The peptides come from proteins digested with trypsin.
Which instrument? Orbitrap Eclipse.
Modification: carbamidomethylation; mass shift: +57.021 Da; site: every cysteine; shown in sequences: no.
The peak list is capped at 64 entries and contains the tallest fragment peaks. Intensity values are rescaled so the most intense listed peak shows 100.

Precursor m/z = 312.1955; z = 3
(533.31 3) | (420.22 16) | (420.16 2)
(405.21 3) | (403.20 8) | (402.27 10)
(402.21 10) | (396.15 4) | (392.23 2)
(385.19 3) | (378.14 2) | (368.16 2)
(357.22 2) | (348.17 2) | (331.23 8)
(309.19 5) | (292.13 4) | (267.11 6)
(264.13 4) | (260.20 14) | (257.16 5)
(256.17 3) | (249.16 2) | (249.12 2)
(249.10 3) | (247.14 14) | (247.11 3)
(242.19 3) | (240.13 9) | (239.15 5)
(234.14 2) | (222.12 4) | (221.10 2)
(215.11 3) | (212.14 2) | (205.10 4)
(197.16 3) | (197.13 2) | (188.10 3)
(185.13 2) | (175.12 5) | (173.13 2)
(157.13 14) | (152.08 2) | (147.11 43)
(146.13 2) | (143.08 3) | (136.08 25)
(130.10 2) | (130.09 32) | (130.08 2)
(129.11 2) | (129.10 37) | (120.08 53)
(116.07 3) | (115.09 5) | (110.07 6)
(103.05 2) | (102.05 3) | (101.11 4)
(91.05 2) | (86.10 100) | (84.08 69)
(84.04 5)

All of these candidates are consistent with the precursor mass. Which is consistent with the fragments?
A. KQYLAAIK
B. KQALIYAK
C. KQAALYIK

The answer is A.

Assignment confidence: 99%
Ions assigned: 84.04 Imm-Q-NH3, 84.08 Imm-K-NH3, 86.10 Imm-L/I, 101.11 a1, 115.09 int(AA-CO), 120.08 b2-H2O^2, 129.10 y1-H2O, 130.09 y1-NH3, 136.08 Imm-Y, 143.08 int(AA), 147.11 y1, 157.13 int(LA-CO), 185.13 int(LA), 239.15 b2-H2O, 240.13 b2-NH3, 242.19 y2-H2O, 256.17 int(LAA), 257.16 b2, 260.20 y2, 264.13 int(QY-CO), 292.13 int(QY), 331.23 y3, 392.23 a3, 402.21 b3-H2O, 402.27 y4, 403.20 b3-NH3, 405.21 int(QYL), 420.22 b3, 533.31 b4